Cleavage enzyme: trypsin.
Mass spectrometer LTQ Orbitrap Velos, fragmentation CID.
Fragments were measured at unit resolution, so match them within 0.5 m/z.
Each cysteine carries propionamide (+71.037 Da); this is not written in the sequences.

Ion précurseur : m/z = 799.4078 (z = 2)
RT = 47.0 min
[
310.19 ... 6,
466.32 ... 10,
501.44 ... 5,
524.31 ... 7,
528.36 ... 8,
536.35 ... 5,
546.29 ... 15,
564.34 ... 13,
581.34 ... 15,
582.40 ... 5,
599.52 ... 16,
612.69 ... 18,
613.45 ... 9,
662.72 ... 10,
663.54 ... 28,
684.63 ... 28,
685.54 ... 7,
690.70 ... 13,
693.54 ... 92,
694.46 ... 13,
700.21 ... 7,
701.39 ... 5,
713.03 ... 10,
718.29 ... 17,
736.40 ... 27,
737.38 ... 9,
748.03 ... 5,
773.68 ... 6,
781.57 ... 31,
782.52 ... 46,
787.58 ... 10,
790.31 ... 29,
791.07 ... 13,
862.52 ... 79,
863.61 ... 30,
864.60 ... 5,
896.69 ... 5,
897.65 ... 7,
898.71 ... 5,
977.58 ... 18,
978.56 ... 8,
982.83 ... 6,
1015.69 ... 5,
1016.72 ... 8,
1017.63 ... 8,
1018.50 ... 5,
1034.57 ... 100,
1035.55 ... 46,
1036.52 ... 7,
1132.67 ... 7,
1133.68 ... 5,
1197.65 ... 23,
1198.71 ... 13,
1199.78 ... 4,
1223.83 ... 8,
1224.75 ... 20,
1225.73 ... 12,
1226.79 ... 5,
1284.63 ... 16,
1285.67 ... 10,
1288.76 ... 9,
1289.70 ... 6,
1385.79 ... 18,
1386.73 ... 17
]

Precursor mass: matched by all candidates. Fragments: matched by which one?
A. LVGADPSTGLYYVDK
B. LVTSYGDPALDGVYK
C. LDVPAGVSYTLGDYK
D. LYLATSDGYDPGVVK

Choice B, LVTSYGDPALDGVYK.

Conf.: 99%
Fragment ions: 1034.57 [y10], 693.54 [y13++], 862.52 [y8], 1035.55 [y10 iso1], 863.61 [y8 iso1], 790.31 [precursor-H2O++], 736.40 [b7], 1197.65 [y11], 1385.79 [y13], 977.58 [y9], 1386.73 [y13 iso1], 1284.63 [y12], 599.52 [y11++], 581.34 [y5], 546.29 [b5-H2O], 694.46 [y6], 1198.71 [y11 iso1], 564.34 [b5], 466.32 [y4], 1285.67 [y12 iso1], 737.38 [b7 iso1], 1288.76 [b13], 1017.63 [b10], 978.56 [y9 iso1], 1132.67 [b11], 1289.70 [b13 iso1], 310.19 [y2], 1133.68 [b11 iso1], 536.35 [a5], 582.40 [y5 iso1], 1018.50 [b10 iso1]